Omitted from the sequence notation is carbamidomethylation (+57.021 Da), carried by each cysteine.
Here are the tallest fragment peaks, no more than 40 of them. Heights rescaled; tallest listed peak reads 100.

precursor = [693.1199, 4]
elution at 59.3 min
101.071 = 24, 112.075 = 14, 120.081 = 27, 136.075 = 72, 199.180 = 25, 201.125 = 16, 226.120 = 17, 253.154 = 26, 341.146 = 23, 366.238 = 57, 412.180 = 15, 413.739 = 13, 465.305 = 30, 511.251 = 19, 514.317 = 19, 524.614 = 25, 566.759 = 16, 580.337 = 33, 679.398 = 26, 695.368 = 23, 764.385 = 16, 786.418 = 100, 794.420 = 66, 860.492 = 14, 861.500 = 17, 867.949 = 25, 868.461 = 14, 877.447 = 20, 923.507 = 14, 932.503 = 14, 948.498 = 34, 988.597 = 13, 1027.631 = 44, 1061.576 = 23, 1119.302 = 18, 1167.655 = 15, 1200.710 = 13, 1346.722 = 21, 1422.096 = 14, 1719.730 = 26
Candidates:
* [+42.0106]-PLLVDVDLQYPQDAVLALTQNHHK, probability 0.99
Chemical formula: C125H197N33O38 | Calculated mass: 2768.4497 Da | Explained intensity: 66% | Bond coverage: 13 of 23 | Protein: Inter-alpha-trypsin inhibitor heavy chain H1 (ITIH1, P19827) | Position in protein: 478-501 | Observed mass: 2768.450 Da
What each peak is:
  101.071 Q immonium
  112.075 a1
  136.075 Y immonium
  226.120 internal-PQ
  253.154 b2
  341.146 internal-PQD
  366.238 b3
  412.180 internal-PQDA
  465.305 b4
  511.251 internal-PQDAV
  524.614 y14 3+
  580.337 b5
  679.398 b6
  764.385 y6
  786.418 y14 2+
  794.420 b7
  867.949 y15 2+
  877.447 y7
  948.498 y8
  1061.576 y9
  1346.722 y12

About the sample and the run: This sample is of Homo sapiens origin. The protease used was trypsin. Acquired with HCD fragmentation.